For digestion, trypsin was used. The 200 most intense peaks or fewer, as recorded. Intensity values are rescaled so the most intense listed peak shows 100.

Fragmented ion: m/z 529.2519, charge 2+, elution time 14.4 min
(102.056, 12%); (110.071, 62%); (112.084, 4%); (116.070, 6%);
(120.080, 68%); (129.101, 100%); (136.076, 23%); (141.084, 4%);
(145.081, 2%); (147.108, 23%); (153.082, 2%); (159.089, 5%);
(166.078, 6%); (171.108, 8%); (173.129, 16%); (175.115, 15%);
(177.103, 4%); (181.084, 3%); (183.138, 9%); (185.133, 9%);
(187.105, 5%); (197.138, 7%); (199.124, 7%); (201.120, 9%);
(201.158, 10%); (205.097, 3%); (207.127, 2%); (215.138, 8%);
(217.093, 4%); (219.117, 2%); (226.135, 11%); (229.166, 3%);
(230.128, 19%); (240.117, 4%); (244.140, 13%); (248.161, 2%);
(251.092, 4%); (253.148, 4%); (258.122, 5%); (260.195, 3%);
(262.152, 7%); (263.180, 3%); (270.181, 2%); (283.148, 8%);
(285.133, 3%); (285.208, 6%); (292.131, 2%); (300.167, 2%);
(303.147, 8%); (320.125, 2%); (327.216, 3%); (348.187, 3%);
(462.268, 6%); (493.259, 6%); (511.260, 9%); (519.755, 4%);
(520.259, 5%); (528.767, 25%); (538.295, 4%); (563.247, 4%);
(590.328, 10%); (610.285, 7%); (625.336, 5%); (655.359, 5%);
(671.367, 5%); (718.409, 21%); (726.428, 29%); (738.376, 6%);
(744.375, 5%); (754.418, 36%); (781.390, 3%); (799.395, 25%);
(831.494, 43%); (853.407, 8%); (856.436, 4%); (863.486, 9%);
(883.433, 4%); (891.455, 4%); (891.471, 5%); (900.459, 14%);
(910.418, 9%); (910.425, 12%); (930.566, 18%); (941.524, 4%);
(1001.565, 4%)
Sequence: FGDKDFNSK (prob. 85%)
Modified residues: none
Monoisotopic mass: 1056.4876 Da
Backbone bonds with an ion: 6 of 8
Measured neutral mass: 1056.489 Da
Fragment ions: 348.19 y3, 610.29 y5, 738.38 y6, 853.41 y7, 910.43 y8, 205.10 b2, 320.13 b3, 563.25 b5, 129.10 y1-H2O, 177.10 a2, 292.13 a3, 120.08 imm F